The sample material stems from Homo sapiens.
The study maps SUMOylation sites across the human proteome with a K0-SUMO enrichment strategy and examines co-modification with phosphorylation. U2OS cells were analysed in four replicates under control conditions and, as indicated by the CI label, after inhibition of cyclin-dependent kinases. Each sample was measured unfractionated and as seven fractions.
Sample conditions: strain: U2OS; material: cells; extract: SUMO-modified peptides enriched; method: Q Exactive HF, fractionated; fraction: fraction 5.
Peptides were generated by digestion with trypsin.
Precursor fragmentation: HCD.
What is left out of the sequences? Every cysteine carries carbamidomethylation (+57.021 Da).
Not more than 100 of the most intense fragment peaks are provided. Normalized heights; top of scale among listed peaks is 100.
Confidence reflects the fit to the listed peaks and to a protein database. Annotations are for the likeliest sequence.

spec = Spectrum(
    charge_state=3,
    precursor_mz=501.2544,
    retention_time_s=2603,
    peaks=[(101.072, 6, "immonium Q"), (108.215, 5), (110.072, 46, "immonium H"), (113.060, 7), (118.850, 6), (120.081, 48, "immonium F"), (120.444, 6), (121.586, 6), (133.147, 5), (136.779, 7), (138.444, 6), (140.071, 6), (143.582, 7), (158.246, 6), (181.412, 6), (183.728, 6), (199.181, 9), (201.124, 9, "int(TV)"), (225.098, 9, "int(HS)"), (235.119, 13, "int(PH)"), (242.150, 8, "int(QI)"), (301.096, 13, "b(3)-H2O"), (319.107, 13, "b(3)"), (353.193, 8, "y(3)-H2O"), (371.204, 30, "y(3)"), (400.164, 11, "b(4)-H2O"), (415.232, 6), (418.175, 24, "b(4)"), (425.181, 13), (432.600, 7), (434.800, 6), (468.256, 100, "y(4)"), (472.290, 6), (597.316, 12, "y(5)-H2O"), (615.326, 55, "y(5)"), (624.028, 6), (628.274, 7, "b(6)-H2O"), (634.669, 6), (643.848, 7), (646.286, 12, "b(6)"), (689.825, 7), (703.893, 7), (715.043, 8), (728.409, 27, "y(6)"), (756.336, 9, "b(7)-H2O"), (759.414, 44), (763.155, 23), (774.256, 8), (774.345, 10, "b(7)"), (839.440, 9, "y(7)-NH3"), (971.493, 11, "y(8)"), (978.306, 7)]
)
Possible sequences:
#1 CGTVLDQIFPHSK: 0.99
Modified residues: only the fixed ones
Precursor mass error: +1.2 ppm
Matched intensity: 66%
From protein: Myeloid zinc finger 1 (MZF1, P28698)
Location: 219-231
Organism: Homo sapiens
Precursor neutral mass: 1500.741 Da
Residues the ladder does not order: C1-T3, H11-K13